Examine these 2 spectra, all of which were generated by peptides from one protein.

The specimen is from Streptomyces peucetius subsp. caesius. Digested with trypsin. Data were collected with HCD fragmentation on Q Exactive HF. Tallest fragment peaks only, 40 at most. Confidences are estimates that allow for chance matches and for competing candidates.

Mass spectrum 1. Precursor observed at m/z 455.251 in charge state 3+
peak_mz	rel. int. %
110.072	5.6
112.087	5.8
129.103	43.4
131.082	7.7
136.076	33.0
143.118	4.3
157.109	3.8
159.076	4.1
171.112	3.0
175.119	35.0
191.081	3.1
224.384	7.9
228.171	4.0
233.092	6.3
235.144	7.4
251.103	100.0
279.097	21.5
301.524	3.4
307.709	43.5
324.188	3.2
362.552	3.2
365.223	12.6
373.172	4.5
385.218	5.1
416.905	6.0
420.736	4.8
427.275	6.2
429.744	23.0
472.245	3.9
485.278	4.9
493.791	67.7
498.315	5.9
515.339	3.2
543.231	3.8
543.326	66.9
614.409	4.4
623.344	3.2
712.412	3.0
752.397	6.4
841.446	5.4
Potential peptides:
#1 DYVKEDVAIRR (confidence 99%)
Annotated peaks:
175.12: y1
515.34: y4
614.41: y5
307.71: y5^2+
365.22: y6^2+
429.74: y7^2+
493.79: y8^2+
543.33: y9^2+
362.55: y9^3+
416.91: y10^3+
279.10: b2
157.11: y1-H2O
427.28: y3-NH3
498.32: y4-NH3
712.41: y6-NH3
841.45: y7-NH3
420.74: y7-H2O^2+
485.28: y8-NH3^2+
251.10: a2
143.12: internal VA-CO
171.11: internal VA
228.17: internal VK
373.17: internal KED
112.09: imm(R-NH3)
136.08: imm(Y)

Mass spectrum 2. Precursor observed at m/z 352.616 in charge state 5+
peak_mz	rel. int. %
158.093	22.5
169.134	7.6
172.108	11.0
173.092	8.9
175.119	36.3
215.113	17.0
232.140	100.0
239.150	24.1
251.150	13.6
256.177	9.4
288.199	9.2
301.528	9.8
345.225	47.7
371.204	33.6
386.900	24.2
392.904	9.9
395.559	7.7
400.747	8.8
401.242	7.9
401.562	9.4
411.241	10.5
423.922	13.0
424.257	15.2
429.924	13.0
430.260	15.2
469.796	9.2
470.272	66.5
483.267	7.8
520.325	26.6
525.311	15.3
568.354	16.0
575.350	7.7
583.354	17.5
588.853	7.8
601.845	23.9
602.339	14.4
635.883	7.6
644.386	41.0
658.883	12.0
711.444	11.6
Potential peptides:
#1 VRVDIHTARPGIVIGR (confidence 99%)
Annotated peaks:
175.12: y1
232.14: y2
345.23: y3
711.44: y7
469.80: y9^2+
520.33: y10^2+
588.85: y11^2+
392.90: y11^3+
256.18: b2
470.27: b4
583.35: b5
411.24: b7^2+
601.85: b11^2+
401.56: b11^3+
158.09: y1-NH3
215.11: y2-NH3
239.15: b2-NH3
173.09: internal TA
251.15: internal IH
371.20: internal RVD

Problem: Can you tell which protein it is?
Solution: Small ribosomal subunit protein uS3 (rpsC, A0ABY6ID65).

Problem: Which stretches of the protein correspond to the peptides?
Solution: DYVKEDVAIRR (30-40), VRVDIHTARPGIVIGR (63-78).

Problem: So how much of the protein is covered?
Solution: Residues covered: 27; residues in the protein: 276; coverage: 10%.